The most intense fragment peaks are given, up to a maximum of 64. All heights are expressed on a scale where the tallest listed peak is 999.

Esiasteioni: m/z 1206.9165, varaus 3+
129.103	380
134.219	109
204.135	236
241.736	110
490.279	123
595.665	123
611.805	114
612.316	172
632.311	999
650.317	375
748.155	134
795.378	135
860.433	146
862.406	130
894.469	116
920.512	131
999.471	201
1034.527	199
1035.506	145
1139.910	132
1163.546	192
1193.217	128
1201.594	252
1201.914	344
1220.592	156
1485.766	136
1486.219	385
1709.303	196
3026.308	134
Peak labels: y1-H2O (129.10), y2 (204.14), b12²⁺ (611.81), y6-H2O (632.31), y6 (650.32), b15²⁺ (795.38), b8 (894.47), y9 (1034.53)
Possible peptides:
  MIIGRDHAGVGDFYGMFEAQEIFDRIPYADGK	low, 60%

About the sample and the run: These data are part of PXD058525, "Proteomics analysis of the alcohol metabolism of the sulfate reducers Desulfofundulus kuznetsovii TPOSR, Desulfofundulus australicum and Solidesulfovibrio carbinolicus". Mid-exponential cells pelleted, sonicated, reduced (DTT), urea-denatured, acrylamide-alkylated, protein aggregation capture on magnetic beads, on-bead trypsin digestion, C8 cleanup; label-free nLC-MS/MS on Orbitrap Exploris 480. Proteins were subjected to digestion with trypsin. Mass spectrometer: Orbitrap Exploris 480. Fragmentation method: HCD.